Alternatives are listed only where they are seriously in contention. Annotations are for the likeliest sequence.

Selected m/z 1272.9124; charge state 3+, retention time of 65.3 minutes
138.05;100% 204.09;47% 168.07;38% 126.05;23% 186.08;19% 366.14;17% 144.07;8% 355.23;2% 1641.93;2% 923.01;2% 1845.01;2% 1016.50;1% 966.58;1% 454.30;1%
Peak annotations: 355.23 [b3], 454.30 [b4], 966.58 [b8], 138.05 [HexNAc fragment oxonium], 144.07 [HexNAc fragment oxonium], 168.07 [HexNAc-2H2O oxonium], 186.08 [HexNAc-H2O oxonium], 204.09 [HexNAc oxonium], 366.14 [HexHexNAc oxonium], 923.01 [Y1++], 1641.93 [Y0], 1845.01 [Y1]
Peptide matches: {"LLQVVYLHSNNITK with an N-glycan of about 2175 Da, composition not settled": "high, 90%"}

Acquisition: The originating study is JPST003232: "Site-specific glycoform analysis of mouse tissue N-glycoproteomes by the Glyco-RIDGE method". The sample was obtained from Mus musculus. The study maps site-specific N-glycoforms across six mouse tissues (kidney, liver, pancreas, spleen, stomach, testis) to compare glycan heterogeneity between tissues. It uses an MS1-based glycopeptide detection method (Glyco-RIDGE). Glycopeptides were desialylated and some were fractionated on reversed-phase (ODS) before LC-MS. Experimental condition: material: pancreas. Protease for the digest: trypsin. Acquired on LTQ Orbitrap Velos.